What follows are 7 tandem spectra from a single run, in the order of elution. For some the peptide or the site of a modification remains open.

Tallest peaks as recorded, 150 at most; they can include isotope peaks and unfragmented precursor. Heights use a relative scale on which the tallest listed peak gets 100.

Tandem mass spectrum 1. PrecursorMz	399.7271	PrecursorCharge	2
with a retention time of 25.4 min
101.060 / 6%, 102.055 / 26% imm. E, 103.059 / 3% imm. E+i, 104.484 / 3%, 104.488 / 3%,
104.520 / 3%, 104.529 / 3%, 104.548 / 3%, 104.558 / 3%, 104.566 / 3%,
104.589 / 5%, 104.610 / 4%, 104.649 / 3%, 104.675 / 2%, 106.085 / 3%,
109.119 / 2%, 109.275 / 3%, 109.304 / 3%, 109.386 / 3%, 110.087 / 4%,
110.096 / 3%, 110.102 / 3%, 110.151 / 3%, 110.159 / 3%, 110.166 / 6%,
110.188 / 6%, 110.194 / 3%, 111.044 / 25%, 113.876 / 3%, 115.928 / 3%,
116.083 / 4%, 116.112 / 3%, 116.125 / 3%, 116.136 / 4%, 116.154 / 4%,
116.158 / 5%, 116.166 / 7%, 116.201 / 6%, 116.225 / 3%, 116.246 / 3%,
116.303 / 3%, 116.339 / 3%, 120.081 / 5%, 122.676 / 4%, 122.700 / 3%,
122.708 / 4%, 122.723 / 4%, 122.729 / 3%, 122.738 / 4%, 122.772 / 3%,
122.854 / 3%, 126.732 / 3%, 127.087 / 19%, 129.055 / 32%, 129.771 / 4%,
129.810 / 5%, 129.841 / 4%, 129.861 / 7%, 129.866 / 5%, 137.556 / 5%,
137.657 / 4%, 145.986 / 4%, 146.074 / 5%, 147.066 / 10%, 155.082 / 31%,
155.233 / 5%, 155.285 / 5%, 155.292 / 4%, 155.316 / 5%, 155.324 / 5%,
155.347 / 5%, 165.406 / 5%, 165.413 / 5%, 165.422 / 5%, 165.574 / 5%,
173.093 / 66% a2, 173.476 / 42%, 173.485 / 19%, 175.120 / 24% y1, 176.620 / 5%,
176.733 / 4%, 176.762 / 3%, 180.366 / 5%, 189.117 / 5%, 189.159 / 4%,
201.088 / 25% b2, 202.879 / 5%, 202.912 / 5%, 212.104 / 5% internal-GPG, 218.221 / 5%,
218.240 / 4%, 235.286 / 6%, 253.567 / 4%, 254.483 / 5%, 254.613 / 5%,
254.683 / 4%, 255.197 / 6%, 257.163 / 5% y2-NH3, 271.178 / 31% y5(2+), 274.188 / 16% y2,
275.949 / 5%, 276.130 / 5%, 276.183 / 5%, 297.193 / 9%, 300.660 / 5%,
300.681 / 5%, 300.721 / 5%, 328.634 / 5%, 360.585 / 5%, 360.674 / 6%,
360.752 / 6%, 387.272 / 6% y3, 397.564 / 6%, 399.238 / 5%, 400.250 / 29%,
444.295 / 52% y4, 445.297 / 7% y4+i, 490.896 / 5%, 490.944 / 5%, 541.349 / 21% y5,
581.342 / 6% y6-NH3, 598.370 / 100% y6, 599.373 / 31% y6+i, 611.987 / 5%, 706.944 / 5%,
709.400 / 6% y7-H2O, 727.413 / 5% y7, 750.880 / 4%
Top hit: AEGPGIVR
Match confidence: confident, 99%
Mods: none; Explained intensity: 40%; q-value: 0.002; Protein match: DNA-directed RNA polymerase subunit beta (rpoB, Q727C7); Specificity: one end was not made by the enzyme; Order not shown by the fragments: none

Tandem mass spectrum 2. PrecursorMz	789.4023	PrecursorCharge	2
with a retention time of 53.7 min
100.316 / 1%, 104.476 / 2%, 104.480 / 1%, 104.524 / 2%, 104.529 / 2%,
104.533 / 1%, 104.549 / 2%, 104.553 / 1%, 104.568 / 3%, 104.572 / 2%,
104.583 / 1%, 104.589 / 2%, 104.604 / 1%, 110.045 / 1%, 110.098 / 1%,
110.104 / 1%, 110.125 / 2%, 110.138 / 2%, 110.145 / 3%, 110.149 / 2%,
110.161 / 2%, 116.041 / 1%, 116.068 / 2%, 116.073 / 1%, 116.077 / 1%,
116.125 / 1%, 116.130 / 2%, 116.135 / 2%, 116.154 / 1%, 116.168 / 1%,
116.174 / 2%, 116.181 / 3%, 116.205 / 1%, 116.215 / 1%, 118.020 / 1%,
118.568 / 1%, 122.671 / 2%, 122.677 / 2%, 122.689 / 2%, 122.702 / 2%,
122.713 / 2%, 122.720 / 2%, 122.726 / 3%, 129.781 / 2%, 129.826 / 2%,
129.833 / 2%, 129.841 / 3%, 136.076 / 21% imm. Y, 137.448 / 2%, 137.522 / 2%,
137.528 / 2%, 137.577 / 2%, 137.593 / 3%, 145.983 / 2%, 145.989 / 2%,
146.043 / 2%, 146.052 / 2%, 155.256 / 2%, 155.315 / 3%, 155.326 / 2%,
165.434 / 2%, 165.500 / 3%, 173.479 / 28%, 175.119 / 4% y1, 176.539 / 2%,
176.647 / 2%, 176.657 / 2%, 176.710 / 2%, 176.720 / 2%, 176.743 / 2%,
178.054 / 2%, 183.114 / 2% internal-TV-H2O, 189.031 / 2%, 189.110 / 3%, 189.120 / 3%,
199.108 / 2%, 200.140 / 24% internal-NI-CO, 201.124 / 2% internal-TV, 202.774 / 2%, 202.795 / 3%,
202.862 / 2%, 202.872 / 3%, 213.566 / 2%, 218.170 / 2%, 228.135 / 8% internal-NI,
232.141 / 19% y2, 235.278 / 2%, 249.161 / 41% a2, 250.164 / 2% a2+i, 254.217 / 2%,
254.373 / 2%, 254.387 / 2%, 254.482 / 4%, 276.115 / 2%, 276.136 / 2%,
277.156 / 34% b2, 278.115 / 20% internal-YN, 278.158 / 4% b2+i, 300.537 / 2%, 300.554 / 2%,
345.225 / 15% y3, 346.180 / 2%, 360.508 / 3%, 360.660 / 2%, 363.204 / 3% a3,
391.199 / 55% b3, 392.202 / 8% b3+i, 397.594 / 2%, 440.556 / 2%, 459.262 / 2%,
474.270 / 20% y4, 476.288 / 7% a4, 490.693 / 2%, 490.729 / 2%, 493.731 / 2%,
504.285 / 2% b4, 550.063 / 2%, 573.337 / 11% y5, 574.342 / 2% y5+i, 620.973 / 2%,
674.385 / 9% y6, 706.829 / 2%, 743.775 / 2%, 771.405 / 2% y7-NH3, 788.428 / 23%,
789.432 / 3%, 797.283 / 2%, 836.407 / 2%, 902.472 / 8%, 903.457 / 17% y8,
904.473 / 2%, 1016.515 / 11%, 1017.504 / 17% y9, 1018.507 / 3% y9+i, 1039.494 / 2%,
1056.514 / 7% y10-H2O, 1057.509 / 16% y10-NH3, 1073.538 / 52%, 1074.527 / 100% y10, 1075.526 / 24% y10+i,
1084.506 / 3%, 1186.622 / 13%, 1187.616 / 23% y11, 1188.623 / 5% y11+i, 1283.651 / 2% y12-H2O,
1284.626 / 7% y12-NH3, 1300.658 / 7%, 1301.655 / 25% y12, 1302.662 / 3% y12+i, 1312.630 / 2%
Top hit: IYNIGNN[Deamidated]NTVELGR
Match confidence: doubtful, 35%
Could also be: IYNIGN[Deamidated]NNTVELGR (doubtful, 35%); IYNIGNNN[Deamidated]TVELGR (doubtful, 25%)
Too few site-determining ions to place the modification firmly.
Protein match: NAD-dependent epimerase/dehydratase family protein (DVU_3356, Q725R8)

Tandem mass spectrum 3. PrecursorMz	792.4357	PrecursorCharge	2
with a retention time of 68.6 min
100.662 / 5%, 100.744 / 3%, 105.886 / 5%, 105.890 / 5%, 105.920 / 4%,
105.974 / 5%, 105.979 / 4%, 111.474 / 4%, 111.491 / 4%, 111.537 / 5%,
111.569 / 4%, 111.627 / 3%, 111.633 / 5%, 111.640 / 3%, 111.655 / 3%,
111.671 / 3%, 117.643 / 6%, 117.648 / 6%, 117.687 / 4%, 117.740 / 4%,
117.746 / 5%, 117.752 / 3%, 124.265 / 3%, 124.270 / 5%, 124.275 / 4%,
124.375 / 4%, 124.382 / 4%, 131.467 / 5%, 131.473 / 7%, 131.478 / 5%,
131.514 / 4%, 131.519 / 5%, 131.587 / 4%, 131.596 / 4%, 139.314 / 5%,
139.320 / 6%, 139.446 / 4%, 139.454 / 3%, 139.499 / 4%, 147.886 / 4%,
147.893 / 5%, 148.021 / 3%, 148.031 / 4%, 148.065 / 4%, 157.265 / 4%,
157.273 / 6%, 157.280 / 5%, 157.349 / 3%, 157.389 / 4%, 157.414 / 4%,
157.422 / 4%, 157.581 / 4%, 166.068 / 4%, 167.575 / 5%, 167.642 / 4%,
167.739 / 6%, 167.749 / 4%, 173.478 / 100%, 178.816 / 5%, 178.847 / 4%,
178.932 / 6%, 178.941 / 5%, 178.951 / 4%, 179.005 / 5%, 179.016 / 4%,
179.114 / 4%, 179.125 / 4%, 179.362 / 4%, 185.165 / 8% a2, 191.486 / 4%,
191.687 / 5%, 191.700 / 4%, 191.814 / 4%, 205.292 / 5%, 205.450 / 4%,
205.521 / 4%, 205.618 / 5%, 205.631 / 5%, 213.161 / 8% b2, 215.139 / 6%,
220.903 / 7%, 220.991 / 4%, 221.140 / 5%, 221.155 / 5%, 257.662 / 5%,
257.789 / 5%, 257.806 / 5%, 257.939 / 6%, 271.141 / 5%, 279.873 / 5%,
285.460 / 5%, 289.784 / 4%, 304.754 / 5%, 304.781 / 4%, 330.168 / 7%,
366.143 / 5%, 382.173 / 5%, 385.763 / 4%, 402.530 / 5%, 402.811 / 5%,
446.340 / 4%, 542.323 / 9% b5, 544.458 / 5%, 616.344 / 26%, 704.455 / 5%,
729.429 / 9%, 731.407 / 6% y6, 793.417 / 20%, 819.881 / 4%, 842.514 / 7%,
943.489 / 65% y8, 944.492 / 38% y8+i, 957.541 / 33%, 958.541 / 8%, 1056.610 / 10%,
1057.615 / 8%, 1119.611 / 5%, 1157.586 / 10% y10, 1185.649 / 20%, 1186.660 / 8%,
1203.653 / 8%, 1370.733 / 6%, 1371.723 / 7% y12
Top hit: VLTLDVPN[Deamidated]QDVITR
Match confidence: doubtful, 30%

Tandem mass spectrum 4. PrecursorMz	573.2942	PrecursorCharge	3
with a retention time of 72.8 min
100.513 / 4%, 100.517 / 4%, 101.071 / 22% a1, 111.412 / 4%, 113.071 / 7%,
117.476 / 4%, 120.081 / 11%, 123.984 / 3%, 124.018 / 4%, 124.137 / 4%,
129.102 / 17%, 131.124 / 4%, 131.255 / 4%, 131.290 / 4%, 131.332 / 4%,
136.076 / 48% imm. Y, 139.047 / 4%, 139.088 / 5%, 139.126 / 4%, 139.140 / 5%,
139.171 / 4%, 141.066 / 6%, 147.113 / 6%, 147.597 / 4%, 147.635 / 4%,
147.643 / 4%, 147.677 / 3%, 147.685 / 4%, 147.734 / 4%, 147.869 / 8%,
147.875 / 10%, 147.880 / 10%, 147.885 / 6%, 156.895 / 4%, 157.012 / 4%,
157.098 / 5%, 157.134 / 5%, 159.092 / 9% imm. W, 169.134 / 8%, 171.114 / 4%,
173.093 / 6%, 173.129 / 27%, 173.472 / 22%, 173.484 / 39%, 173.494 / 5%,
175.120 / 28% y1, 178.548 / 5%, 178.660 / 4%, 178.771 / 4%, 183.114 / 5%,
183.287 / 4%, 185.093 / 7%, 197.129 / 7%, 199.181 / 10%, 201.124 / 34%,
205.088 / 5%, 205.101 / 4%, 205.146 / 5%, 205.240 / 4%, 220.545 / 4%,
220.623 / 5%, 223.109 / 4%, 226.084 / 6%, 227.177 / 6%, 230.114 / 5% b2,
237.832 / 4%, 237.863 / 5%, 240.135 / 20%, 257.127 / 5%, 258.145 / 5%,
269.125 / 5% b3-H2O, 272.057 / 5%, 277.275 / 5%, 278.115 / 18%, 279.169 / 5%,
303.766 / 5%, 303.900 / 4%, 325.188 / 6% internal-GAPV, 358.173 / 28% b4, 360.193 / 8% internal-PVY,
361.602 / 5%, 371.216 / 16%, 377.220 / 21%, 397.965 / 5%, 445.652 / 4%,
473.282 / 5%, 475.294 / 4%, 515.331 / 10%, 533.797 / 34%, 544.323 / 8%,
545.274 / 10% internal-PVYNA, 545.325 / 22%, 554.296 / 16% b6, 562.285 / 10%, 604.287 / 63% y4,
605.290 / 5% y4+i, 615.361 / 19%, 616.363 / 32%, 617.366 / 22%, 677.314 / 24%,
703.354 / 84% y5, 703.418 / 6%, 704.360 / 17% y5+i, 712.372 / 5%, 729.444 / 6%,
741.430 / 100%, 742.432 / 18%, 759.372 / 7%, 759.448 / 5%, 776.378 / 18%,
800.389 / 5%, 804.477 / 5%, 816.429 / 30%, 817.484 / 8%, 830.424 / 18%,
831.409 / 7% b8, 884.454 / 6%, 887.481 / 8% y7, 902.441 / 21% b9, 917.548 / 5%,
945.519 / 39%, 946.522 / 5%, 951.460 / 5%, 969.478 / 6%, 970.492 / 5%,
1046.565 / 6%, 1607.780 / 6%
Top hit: [Carbamidomethyl]-ATGAPVYNAIVWQDR
Match confidence: leaning, 70%

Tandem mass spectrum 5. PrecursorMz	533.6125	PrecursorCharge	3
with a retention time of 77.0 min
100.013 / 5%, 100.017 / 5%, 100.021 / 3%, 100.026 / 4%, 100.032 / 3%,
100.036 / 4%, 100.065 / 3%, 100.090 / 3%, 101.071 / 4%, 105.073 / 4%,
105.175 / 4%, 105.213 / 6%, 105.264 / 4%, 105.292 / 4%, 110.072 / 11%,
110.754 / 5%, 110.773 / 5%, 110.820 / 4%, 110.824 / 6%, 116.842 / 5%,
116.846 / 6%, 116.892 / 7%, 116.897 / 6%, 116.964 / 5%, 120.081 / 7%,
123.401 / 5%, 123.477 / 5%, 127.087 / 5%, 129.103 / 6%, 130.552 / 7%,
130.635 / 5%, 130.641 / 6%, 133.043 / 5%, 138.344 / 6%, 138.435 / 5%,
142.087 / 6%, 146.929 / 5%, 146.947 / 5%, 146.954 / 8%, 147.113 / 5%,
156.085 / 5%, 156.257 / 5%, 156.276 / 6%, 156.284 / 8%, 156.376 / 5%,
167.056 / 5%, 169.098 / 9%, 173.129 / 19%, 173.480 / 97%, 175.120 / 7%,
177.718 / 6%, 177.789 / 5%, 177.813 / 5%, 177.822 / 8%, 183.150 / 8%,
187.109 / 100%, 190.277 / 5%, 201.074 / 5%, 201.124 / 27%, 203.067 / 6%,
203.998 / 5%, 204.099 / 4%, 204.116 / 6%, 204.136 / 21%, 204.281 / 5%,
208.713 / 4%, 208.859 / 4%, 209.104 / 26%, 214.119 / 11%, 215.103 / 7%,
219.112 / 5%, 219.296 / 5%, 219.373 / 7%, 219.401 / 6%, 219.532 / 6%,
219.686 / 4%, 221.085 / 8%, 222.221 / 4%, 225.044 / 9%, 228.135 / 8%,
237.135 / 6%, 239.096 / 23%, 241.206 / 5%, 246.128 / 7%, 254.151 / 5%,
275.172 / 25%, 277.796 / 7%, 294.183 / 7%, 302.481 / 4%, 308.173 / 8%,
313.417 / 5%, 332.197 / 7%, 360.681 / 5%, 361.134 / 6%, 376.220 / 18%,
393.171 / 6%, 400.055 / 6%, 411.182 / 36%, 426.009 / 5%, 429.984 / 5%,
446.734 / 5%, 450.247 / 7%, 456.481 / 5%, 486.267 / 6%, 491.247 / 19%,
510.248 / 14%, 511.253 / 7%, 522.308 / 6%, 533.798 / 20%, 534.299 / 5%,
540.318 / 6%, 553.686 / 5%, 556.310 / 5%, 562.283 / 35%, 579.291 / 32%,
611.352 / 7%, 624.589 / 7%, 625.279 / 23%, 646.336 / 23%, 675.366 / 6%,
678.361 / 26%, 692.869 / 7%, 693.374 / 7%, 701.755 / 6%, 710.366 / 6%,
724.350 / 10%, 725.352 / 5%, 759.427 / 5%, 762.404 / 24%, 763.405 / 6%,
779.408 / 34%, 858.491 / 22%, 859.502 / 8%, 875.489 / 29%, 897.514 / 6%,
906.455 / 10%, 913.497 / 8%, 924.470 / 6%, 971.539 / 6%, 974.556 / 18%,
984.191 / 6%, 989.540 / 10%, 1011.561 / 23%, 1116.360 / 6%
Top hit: not identified

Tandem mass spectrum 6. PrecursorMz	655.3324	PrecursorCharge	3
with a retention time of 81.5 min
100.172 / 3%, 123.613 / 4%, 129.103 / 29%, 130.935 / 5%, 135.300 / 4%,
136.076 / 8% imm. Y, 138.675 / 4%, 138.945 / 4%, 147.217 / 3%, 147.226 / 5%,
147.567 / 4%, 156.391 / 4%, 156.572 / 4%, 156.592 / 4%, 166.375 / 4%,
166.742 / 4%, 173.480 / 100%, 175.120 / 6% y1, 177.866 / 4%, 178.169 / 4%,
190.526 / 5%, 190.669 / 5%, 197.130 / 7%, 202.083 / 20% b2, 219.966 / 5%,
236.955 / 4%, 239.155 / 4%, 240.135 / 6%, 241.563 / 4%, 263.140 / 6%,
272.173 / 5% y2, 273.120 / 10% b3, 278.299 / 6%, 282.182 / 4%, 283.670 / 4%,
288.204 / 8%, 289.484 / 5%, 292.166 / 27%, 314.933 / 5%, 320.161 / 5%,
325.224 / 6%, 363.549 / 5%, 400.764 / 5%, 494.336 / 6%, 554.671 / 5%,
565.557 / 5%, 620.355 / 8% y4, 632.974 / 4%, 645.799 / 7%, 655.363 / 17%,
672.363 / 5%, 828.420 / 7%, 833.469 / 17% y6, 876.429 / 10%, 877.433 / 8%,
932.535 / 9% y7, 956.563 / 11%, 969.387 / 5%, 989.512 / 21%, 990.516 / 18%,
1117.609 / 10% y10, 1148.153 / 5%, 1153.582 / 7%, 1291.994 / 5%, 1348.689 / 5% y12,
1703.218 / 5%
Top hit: SNAMLVAC[Carbamidomethyl]GGAVNVYK[Carbamidomethyl]PR
Match confidence: leaning, 75%

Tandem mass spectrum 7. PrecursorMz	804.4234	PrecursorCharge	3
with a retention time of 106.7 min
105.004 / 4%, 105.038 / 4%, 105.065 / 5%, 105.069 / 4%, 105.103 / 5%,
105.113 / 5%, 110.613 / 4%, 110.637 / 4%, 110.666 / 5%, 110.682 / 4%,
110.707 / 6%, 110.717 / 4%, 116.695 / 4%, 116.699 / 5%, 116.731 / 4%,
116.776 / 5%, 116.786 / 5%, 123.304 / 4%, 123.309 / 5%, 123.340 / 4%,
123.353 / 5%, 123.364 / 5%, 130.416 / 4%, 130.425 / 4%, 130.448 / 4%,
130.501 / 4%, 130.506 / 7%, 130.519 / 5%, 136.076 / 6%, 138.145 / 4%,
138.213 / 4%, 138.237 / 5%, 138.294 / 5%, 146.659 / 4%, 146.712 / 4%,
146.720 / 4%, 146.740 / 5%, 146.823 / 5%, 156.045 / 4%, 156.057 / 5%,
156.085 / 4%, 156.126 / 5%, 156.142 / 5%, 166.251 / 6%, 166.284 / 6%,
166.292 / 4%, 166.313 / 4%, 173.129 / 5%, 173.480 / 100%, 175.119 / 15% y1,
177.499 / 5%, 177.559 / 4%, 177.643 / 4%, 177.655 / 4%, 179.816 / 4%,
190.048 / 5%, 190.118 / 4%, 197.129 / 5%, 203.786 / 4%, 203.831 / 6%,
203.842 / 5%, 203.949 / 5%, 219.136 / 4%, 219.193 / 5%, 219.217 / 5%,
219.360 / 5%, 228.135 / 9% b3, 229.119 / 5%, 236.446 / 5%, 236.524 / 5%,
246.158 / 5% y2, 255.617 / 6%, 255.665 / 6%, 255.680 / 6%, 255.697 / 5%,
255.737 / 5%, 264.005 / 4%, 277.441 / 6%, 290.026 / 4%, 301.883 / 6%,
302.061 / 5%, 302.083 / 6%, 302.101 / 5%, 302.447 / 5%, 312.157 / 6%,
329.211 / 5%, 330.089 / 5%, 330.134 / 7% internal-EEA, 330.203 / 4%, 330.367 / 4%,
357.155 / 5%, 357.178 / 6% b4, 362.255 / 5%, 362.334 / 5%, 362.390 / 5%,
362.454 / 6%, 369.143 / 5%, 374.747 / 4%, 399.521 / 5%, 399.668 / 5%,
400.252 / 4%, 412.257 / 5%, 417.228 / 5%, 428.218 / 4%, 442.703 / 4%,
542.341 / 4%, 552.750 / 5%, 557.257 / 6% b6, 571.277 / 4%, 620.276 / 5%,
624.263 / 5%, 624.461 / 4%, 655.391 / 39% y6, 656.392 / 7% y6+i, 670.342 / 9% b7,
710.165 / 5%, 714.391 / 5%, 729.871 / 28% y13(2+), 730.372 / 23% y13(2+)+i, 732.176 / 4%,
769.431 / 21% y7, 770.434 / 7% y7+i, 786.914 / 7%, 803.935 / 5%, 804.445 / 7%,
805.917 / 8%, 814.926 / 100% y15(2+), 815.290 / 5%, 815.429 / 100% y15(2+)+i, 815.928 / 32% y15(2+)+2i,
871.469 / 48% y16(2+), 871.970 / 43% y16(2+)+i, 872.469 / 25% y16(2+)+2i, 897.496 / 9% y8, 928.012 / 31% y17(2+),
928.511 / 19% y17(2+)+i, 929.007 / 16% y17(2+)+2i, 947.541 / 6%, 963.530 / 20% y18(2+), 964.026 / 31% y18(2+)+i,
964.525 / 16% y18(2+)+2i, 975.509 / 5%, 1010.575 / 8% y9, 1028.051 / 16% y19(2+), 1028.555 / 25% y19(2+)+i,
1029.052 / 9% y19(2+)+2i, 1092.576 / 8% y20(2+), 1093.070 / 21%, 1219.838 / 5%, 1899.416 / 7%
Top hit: GAVEEALIGIPVDDIQNPVNVAR with a sodium ion in place of a proton (+21.982 Da); the site is not settled
Match confidence: fairly confident, 90%
Protein match: Periplasmic [NiFe] hydrogenase large subunit (hysA, Q72AS3)

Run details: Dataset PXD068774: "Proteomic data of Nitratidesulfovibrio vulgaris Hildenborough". Taxonomy: Nitratidesulfovibrio vulgaris str. Hildenborough. Recorded for this sample: strain: Hildenborough DSM 644; material: whole cell pellet; treatment: no sulfamethoxazole; dose: 0 µM; medium: hydrogen, acetate, sulfate; time: day 31, late stationary phase; extract: tryptic digest of crude extract. Protease used: trypsin. Instrument and fragmentation method: Orbitrap Fusion, HCD.